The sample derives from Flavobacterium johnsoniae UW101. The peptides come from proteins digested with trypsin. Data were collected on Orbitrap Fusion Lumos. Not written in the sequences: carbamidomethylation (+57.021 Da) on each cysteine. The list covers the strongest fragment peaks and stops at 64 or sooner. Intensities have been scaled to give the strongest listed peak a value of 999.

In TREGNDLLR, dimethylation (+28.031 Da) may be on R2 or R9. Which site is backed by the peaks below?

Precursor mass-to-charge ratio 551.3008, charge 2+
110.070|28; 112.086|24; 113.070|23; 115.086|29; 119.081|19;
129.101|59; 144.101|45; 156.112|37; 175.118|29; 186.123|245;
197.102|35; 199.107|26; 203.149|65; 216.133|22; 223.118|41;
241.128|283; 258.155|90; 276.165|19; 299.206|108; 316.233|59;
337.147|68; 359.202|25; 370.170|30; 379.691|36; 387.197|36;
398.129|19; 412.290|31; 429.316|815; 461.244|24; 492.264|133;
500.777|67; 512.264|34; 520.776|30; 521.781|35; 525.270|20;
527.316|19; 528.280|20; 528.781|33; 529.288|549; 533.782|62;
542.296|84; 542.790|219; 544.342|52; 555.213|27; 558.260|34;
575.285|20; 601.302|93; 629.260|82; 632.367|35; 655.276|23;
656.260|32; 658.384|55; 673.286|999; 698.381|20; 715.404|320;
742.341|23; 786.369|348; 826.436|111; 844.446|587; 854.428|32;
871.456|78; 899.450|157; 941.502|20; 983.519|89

It sits on R9: TREGNDLLR[Dimethyl]. When tested against y3 at 429.316, b6 at 673.286 and y7 at 844.446, the placement at R9 holds and the placement at R2 does not.

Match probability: 90%
Annotation: R-NH3 immonium 112.086; y1-NH3 186.123; y1 203.149; b2-NH3 241.128; b2 258.155; y2-NH3 299.206; y2 316.233; b6 2+ 337.147; a3 359.202; b3-NH3 370.170; b3 387.197; y3-NH3 412.290; y3 429.316; y8-NH3 2+ 492.264; y8 2+ 500.777; y4-NH3 527.316; prec-H2O 2+ 542.296; prec-NH3 2+ 542.790; y4 544.342; b5 558.260; b6-H2O 655.276; b6-NH3 656.260; y5 658.384; b6 673.286; y6-NH3 698.381; y6 715.404; b7 786.369; y7-H2O 826.436; y7 844.446; a8 871.456; b8 899.450; y8-NH3 983.519